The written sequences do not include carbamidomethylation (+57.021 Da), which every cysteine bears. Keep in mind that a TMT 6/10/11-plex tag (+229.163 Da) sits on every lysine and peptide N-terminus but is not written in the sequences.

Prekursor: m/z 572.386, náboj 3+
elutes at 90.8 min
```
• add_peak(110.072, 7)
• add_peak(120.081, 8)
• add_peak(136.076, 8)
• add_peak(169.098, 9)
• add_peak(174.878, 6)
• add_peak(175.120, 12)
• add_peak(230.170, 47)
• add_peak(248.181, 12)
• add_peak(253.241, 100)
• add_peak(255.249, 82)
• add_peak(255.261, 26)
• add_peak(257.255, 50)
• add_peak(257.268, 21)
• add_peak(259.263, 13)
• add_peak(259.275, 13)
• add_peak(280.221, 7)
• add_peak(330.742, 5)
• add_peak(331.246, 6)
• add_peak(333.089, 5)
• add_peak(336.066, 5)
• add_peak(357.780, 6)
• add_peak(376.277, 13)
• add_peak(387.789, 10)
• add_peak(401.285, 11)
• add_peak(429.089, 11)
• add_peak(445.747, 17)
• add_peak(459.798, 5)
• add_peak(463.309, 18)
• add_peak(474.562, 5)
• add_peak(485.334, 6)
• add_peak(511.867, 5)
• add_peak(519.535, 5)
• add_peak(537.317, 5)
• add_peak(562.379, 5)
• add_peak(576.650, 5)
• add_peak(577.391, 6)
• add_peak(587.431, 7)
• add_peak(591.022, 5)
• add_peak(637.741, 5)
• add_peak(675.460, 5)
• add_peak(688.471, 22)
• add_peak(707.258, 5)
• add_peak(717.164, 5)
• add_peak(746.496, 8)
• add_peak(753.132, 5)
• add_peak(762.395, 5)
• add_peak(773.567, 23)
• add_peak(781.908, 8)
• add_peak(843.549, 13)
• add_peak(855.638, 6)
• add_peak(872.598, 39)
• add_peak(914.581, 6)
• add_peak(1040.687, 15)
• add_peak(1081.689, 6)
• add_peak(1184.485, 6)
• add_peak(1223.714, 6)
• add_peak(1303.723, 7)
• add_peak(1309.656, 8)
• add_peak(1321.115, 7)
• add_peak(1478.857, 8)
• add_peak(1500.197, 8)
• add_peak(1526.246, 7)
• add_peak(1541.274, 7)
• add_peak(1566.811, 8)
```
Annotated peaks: 376.277 is y1 | 463.309 is y2 | 562.379 is y3 | 675.460 is y4 | 746.496 is y5 | 843.549 is y6 | 914.581 is y7 | 587.431 is b1 | 688.471 is b2 | 401.285 is b3^2+ | 872.598 is b4 | 485.334 is b5^2+ | 1040.687 is b6 | 577.391 is b7^2+ | 773.567 is a3 | 230.170 is intact tag
Peptide call: KTIAPALVSK
ID confidence: 99%
Modified residues: only the fixed ones | Calculated monoisotopic mass: 1714.1325 Da | Matched intensity: 29% | Bond coverage: 9 of 9 | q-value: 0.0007 | Termini: one end was not made by the enzyme

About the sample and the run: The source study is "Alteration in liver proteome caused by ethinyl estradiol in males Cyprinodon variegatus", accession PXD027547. Sample species: Cyprinodon variegatus. Experimental condition: run type: fraction series; material: liver; sex: male; TMT mix: 5 ethinyl estradiol 100 ng/L pools and 5 solvent control (DMSO) pools; time: 7 days exposure. Proteins were cut into peptides with trypsin. Acquired on LTQ Orbitrap Elite.